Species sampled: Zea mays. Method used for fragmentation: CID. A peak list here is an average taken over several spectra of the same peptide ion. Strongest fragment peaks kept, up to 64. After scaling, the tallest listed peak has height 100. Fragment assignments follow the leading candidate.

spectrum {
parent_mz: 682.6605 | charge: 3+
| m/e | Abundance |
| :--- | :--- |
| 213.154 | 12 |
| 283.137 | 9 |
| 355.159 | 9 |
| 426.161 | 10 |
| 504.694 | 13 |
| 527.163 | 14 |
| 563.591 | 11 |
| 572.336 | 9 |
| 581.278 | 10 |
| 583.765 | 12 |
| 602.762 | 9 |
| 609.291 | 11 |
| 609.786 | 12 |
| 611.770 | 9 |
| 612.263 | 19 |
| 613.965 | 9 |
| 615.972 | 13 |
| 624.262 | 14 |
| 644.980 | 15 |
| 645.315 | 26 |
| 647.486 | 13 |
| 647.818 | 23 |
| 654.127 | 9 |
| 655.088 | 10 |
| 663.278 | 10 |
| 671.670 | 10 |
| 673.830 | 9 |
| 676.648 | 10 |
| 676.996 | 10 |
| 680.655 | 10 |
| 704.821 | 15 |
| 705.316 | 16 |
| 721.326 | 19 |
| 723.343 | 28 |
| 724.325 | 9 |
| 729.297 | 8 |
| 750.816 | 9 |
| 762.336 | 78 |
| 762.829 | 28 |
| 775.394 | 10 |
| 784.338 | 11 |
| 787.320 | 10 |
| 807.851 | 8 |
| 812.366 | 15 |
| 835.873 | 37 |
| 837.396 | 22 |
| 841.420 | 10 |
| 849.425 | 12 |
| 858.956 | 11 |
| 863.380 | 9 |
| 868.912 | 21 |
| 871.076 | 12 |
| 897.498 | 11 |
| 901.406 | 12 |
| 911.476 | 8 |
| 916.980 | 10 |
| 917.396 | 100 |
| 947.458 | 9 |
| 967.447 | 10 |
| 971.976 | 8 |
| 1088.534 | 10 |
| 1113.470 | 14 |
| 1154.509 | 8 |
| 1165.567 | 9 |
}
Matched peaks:
y5: 624.26
y6: 721.33
y7: 849.43
y10: 1165.57
y13++: 704.82
y14++: 762.34
y15++: 835.87
y16++: 917.40
b2: 213.15
y11-H2O++: 609.79
b8-H2O: 863.38
precursor-H2O+++: 676.65
precursor-NH3+++: 677.00
int(YFD): 426.16
y13++ 13C: 705.32
y14++ 13C: 762.83
Putative IDs: {"LVYFDN(+0.98)GATSQKPC(+57.02)SVMK": "likely", "LVYFDNGATSQ(+0.98)KPC(+57.02)SVMK": "long shot"}